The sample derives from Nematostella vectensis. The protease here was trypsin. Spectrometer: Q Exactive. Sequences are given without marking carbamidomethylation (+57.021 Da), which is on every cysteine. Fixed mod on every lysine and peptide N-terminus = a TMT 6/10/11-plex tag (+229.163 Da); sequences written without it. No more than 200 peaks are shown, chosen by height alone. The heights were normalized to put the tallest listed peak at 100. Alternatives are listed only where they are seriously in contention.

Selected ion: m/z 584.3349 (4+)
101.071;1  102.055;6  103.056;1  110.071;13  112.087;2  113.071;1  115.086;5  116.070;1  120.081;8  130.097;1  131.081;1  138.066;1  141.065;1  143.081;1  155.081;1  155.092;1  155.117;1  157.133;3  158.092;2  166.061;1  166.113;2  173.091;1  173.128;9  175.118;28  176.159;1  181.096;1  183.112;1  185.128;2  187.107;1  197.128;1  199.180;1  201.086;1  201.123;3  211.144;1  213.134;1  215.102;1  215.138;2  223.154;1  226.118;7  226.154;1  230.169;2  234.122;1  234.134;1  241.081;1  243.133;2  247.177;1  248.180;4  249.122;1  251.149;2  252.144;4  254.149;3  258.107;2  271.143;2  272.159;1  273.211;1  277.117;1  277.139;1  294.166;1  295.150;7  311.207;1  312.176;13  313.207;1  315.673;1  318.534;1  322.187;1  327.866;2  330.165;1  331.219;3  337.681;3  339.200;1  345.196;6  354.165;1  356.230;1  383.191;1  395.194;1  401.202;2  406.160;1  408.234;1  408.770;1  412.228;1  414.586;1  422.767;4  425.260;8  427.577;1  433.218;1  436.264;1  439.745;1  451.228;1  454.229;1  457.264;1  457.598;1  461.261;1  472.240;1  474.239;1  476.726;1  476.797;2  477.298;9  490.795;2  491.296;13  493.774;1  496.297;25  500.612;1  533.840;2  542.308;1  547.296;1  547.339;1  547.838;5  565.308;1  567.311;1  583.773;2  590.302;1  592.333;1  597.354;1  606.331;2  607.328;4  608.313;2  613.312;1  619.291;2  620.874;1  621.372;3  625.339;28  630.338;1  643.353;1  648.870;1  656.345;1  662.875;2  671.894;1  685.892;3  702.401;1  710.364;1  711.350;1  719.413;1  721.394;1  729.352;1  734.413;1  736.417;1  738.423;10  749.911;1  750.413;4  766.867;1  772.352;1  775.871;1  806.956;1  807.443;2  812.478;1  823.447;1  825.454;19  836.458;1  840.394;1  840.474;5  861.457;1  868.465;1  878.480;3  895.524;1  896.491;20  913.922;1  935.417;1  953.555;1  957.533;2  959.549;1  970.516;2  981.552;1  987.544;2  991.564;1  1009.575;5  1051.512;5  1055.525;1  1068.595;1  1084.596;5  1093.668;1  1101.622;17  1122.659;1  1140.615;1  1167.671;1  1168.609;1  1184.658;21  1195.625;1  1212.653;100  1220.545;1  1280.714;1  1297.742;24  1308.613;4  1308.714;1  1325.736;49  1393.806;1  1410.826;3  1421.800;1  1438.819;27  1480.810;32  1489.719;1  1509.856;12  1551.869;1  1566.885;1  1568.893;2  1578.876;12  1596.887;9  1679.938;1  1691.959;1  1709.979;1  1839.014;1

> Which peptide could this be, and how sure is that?
DERPLFPQILASLEAIHR
Confidence: 99%

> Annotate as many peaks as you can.
  101.071 Q immonium
  102.055 E immonium
  110.071 H immonium
  112.087 R-17 immonium
  120.081 F immonium
  157.133 int. LA-28
  158.092 y1-17
  173.091 int. EA-28
  173.128 int. SL-28
  175.118 y1
  183.112 int. SL-18
  185.128 int. LA
  201.086 int. EA
  201.123 int. SL
  211.144 int. PL
  213.134 y3^2
  215.138 int. LE-28
  223.154 int. IH-28
  226.118 int. PQ
  230.169 cleaved tag
  243.133 int. LE
  251.149 int. IH
  254.149 int. LAS-18
  272.159 int. LAS
  294.166 y2-18
  295.150 y2-17
  312.176 y2
  315.673 b3^2
  322.187 int. AIH
  330.165 int. SLE
  339.200 int. PQI
  345.196 b1
  401.202 int. ASLE
  408.234 y3-17
  412.228 b5-17^2
  425.260 y3
  439.745 y8-18^2
  451.228 int. EAIH
  474.239 b2
  496.297 y4
  607.328 y5-18
  608.313 y5-17
  613.312 b3-17
  625.339 y5
  630.338 b3
  710.364 b4-17
  721.394 y6-17
  738.423 y6
  807.443 y7-18
  812.478 a5
  823.447 b5-17
  825.454 y7
  840.474 b5
  878.480 y8-18
  896.491 y8
  959.549 a6
  970.516 b6-17
  987.544 b6
  991.564 y9-18
  1009.575 y9
  1084.596 b7
  1122.659 y10
  1184.658 a8
  1195.625 b8-17
  1212.653 b8
  1297.742 a9
  1308.714 b9-17
  1325.736 b9
  1410.826 a10
  1421.800 b10-17
  1438.819 b10
  1509.856 b11
  1568.893 a12
  1578.876 b12-18
  1596.887 b12
  1691.959 b13-18
  1709.979 b13
  1839.014 b14

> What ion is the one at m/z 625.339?
m/z 625.339 is assigned as y5, that is, the last 5 residues (EAIHR), charge 1+.

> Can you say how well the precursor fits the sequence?
m/z (calc) = 584.3337; error = +2.0 ppm.

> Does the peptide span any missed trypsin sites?
Zero.

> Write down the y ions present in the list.
y1, y2, y3, y4, y5, y6, y7, y8, y9 and y10.